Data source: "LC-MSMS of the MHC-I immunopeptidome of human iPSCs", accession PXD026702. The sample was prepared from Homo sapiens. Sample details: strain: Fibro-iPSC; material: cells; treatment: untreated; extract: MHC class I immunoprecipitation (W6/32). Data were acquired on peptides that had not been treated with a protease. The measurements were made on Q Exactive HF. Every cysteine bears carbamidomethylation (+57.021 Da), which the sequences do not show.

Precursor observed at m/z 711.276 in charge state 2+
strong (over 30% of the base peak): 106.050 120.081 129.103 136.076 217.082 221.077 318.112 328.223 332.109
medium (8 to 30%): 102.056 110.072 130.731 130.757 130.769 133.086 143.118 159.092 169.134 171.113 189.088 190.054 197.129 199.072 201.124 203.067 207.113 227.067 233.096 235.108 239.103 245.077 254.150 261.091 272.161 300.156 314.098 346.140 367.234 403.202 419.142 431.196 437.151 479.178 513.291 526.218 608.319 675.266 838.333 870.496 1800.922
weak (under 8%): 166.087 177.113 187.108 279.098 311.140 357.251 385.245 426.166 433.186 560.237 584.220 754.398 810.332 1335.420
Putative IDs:
- MEGLEDYFSEDS 0.99
Chemical formula: C60H84N12O26S; Calculated monoisotopic mass: 1420.5340 Da; Explained intensity: 61%; Cleavages seen: 9 of 11; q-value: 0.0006
Peak identities: 106.050: y1+ | 221.077: y2+ | 437.151: y4+ | 584.220: y5+ | 261.091: b2+ | 318.112: b3+ | 431.196: b4+ | 560.237: b5+ | 675.266: b6+ | 838.333: b7+ | 203.067: y2-H2O+ | 332.109: y3-H2O+ | 419.142: y4-H2O+ | 233.096: a2+ | 403.202: a4+ | 810.332: a7+ | 143.118: int(GL-CO) | 171.113: int(GL) | 189.088: int(SE-CO) | 199.072: int(SE-H2O) | 207.113: int(FS-CO) | 217.082: int(SE) | 227.067: int(ED-H2O) | 235.108: int(FS) | 245.077: int(ED) | 279.098: int(DY) | 300.156: int(EGL) | 311.140: int(YF) | 426.166: int(DYF) | 479.178: int(FSED) | 102.056: immonium E | 120.081: immonium F | 136.076: immonium Y